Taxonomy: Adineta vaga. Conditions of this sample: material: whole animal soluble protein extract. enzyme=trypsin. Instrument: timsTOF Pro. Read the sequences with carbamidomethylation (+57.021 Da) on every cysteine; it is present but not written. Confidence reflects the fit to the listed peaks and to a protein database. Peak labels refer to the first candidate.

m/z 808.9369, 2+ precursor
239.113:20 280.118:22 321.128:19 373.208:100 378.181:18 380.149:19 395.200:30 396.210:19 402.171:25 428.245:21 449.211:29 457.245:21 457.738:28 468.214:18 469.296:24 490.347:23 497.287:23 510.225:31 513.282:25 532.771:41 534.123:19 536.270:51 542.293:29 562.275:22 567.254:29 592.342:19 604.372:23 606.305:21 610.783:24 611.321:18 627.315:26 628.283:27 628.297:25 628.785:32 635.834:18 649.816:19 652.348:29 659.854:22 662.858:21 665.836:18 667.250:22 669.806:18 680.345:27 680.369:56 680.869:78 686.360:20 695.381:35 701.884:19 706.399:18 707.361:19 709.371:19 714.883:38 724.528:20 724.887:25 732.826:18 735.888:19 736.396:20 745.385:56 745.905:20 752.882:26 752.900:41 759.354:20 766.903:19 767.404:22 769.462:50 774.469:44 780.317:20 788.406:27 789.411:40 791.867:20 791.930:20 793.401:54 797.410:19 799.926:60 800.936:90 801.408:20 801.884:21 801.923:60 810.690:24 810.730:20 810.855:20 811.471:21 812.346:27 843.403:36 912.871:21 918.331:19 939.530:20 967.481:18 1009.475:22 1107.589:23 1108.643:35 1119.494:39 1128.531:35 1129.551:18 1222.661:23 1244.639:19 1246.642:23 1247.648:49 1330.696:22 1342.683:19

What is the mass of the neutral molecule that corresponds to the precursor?
First m/z − 1.00728, then × 2: 1615.859 Da.

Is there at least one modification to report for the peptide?
Yes. Present: deamidation on N5.

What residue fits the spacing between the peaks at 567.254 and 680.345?
The two peaks differ by 113.091; this matches leucine or isoleucine (L/I), residue mass 113.084.

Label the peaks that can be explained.
m/z 604.372: y5
m/z 774.469: y7
m/z 1222.661: y11
m/z 680.369: y12^2+
m/z 395.200: b4
m/z 510.225: b5
m/z 567.254: b6
m/z 680.345: b7
m/z 843.403: b8
m/z 1128.531: b11
m/z 1342.683: b13
m/z 735.888: b14^2+
m/z 714.883: y13-H2O^2+
m/z 652.348: a7
m/z 799.926: prec-H2O^2+
m/z 680.869: y12^2+ 13C
m/z 736.396: b14^2+ 13C

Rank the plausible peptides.
LGSHN[Deamidated]GLYGLDTIKK (0.95)